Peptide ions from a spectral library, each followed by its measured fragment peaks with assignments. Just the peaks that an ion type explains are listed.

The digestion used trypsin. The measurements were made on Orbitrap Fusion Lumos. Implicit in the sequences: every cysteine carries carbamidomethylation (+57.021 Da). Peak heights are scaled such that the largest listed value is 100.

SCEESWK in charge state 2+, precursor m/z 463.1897
(102.054 9) Imm-E
(129.102 40) y1-H2O
(130.086 24) y1-NH3
(133.042 8) Imm-C(cam)
(147.113 40) y1
(159.091 31) Imm-W
(220.074 20) a2
(241.081 6) internal-EE-H2O
(246.125 11) internal-SW-CO
(248.069 31) b2
(259.092 7) internal-EE
(262.085 7) internal-CE-CO
(274.118 10) internal-SW
(290.079 8) internal-CE
(328.113 15) internal-EES-H2O
(333.191 36) y2
(346.124 13) internal-EES
(377.111 6) b3
(419.122 7) internal-CEE
(420.224 52) y3
(454.187 8) precursor-H2O^2
(506.153 3) b4
(531.255 21) y4-H2O
(549.265 41) y4
(660.296 41) y5-H2O
(678.308 100) y5
(820.328 10) y6-H2O
(838.337 48) y6
Confidence in the match: 99%

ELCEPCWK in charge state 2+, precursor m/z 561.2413
(102.055 7) a1
(129.102 6) y1-H2O
(130.086 4) y1-NH3
(133.043 35) Imm-C(cam)
(147.113 12) y1
(159.092 2) Imm-W
(215.138 41) a2
(225.123 8) b2-H2O
(230.095 4) internal-PC-CO
(243.132 3) b2
(258.090 18) internal-PC
(262.086 8) internal-CE-CO
(290.080 19) internal-CE
(316.166 2) y2-NH3
(333.191 23) y2
(369.121 7) internal-CEP-H2O
(385.153 20) b3-H2O
(387.132 2) internal-CEP
(403.165 3) b3
(444.170 8) internal-PCW
(493.222 13) y3
(547.163 2) internal-CEPC
(572.263 2) y4-H2O
(590.274 100) y4
(701.307 20) y5-H2O
(719.319 13) y5
(861.335 6) y6-H2O
(862.322 5) y6-NH3
(879.347 39) y6
Confidence in the match: 99%

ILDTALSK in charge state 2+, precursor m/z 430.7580
(129.102 44) y1-H2O
(147.113 10) y1
(199.180 85) a2
(201.123 15) y4-NH3^2
(216.134 9) y2-H2O
(227.175 14) b2
(234.145 52) y2
(270.108 52) internal-DTA-H2O
(288.119 32) internal-DTA
(330.165 8) internal-LDT
(347.228 32) y3
(373.208 9) internal-TALS
(401.203 26) internal-LDTA
(418.265 14) y4
(519.313 35) y5
(616.327 12) y6-H2O
(634.340 100) y6
(747.423 76) y7
Confidence in the match: 99%

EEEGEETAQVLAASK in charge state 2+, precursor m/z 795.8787
(102.055 48) a1
(129.102 19) y1-H2O
(147.113 19) y1
(159.076 7) internal-AS
(169.060 12) internal-EG-H2O
(187.071 57) internal-EG
(200.103 8) internal-AQ
(216.133 12) y2-H2O
(231.097 71) a2
(234.144 52) y2
(241.081 100) b2-H2O
(259.092 65) b2
(298.103 49) internal-EEG-H2O
(299.170 10) internal-AQV
(301.150 9) internal-TAQ
(305.181 63) y3
(316.113 35) internal-EEG
(370.123 28) b3-H2O
(376.218 93) y4
(388.136 8) b3
(400.219 10) internal-TAQV
(412.252 7) internal-AQVL
(427.145 29) b4-H2O
(430.192 7) internal-ETAQ
(445.156 10) b4
(489.303 79) y5
(556.188 11) b5-H2O
(588.369 46) y6
(699.405 21) y7-NH3
(716.430 42) y7
(787.467 64) y8
(888.513 79) y9
(999.545 20) y10-H2O
(1017.555 68) y10
(1203.618 34) y12
(1332.667 18) y13
Confidence in the match: 99%